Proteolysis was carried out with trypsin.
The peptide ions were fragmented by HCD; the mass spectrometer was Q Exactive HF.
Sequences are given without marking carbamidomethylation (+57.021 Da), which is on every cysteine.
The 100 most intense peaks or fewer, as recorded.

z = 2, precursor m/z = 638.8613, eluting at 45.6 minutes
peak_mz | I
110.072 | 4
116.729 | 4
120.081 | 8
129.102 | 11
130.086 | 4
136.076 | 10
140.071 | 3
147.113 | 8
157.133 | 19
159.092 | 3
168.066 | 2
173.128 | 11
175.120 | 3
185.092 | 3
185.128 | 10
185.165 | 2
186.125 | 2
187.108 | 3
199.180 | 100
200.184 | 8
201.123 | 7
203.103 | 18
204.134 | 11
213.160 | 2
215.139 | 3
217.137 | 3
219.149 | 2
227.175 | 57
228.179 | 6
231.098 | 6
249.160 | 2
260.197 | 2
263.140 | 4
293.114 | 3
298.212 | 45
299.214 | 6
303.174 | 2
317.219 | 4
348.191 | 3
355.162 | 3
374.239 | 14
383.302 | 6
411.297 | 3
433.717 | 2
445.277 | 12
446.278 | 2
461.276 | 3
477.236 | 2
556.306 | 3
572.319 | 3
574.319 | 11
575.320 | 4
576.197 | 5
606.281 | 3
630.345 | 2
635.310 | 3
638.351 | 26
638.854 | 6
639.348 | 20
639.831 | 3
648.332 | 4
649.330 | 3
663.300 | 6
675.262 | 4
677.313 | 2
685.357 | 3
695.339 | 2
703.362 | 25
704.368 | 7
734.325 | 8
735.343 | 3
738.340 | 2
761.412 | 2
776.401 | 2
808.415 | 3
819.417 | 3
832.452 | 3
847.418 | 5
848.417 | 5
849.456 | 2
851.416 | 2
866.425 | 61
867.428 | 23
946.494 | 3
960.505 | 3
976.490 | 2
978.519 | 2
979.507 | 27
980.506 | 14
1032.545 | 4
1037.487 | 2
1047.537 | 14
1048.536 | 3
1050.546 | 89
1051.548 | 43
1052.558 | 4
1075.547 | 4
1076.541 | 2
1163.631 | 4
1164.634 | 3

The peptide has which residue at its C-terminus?
Lysine [K].

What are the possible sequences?
LIALYEEAGIGK
Match probability: 0.99

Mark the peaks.
199.180 → a2
1050.546 → y10
866.425 → y8
227.175 → b2
298.212 → b3
1051.548 → y10 M+1
979.507 → y9
703.362 → y7
867.428 → y8 M+1
157.133 → internal IA-CO
980.506 → y9 M+1
374.239 → y4
445.277 → y5
574.319 → y6
204.134 → y2
129.102 → y1-H2O
136.076 → immonium Y
185.128 → internal IA
200.184 → a2 M+1
147.113 → y1
704.368 → y7 M+1
383.302 → a4
228.179 → b2 M+1
299.214 → b3 M+1
1032.545 → y10-H2O
317.219 → y3
1052.558 → y10 M+2
575.320 → y6 M+1
1163.631 → y11
130.086 → y1-NH3
685.357 → y7-H2O
1164.634 → y11 M+1
411.297 → b4
960.505 → b9
293.114 → internal YE
556.306 → y6-H2O
187.108 → y2-NH3
832.452 → b7
461.276 → internal IALY
348.191 → internal ALY
433.717 → y8++
630.345 → p-NH3++
186.125 → y2-H2O
477.236 → internal ALYE
446.278 → y5 M+1

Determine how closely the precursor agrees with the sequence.
That is an error of +0.5 ppm, since the calculated m/z is 638.8610.